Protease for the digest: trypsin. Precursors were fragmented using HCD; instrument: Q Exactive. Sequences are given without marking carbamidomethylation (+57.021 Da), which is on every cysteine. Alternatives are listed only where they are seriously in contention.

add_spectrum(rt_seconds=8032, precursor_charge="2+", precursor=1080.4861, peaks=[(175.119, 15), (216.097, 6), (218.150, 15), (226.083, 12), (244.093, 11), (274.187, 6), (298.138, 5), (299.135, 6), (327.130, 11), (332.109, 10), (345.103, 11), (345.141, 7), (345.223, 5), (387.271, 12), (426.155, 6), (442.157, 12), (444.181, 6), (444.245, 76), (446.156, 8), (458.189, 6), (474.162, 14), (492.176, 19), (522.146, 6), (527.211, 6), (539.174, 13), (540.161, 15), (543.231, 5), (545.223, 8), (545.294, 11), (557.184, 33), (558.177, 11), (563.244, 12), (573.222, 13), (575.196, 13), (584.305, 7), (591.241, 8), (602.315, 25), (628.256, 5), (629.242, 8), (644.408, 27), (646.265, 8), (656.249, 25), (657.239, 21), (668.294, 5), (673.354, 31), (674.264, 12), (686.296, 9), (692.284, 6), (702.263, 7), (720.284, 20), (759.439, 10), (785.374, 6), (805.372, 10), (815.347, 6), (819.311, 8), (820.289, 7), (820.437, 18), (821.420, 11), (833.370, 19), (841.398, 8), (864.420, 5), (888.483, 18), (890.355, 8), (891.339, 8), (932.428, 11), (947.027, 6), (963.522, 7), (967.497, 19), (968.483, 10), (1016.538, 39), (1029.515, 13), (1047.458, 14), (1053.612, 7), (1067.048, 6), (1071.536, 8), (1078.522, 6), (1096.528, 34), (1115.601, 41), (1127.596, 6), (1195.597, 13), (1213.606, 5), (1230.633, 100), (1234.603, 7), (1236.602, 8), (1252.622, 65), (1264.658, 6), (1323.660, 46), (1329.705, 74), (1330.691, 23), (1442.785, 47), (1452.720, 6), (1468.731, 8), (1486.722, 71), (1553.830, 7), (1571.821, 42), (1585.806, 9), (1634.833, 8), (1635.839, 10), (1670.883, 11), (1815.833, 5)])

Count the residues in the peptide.
Peptide length = 20 residues.

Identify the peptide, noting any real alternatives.
  ENTDDVYAGVEFFAGTPEAK, 90%

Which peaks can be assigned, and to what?
a2: 216.097
y2: 218.150
b2-H2O: 226.083
b2: 244.093
int(PEA): 298.138
b3-H2O: 327.130
int(TDD): 332.109
b3: 345.141
b4-H2O: 442.157
y4: 444.245
y5: 545.294
b5-H2O: 557.184
b5: 575.196
y6-H2O: 584.305
y6: 602.315
a6: 646.265
b6-H2O: 656.249
b6-NH3: 657.239
y7: 673.354
b6: 674.264
b7-H2O: 819.311
b8-H2O: 890.355
b8-NH3: 891.339
y9: 967.497
y10-H2O: 1078.522
y10: 1096.528
y11: 1195.597
y12-H2O: 1234.603
y12: 1252.622
y13: 1323.660
y14: 1486.722
y15: 1585.806
y17: 1815.833

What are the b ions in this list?
b2, b3, b5 and b6.

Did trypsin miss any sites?
None were missed.

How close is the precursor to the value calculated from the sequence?
Theoretical m/z 1080.4920; mass error -5.5 ppm.

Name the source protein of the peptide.
Isocitrate dehydrogenase [NADP] (icd, O67480), residues 163 to 182.